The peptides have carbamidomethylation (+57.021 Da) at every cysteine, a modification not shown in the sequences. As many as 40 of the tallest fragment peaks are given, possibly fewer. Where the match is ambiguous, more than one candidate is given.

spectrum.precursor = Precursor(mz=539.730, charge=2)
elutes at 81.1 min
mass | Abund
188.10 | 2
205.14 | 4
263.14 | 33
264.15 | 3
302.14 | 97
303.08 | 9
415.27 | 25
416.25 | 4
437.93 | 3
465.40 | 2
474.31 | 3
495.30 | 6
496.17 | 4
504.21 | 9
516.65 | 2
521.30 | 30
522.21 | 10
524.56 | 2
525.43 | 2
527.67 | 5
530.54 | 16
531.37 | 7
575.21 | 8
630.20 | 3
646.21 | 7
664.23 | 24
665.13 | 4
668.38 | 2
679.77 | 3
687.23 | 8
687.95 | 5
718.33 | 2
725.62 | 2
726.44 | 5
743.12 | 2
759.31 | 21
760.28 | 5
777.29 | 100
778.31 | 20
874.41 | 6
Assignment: TEDSACIPW
ID confidence: 0.99
Modified residues: only the fixed ones
Share of listed intensity explained: 68%
Backbone bonds with an ion: 4 of 8
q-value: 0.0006
From protein: Ceruloplasmin (CP, P00450)
Location: 869-877
Taxon: Homo sapiens
Measured neutral mass: 1077.445 Da
Termini: one end was not made by the enzyme
Marked peaks: y1-17 at 188.10, y1 at 205.14, y2 at 302.14, y3 at 415.27, y3 M+1 at 416.25, b5 at 504.21, p-18^2 at 530.54, y4 at 575.21, b6 at 664.23, b6 M+1 at 665.13, b7-18 at 759.31, b7-18 M+1 at 760.28, b7 at 777.29, b7 M+1 at 778.31, b8 at 874.41

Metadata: The material is from Homo sapiens. The sample: method: Orbitrap Fusion Lumos, chymotrypsin digest, CID. Digest: chymotrypsin. Frag. method: CID. The fragment scans are low resolution (about ±0.5 m/z).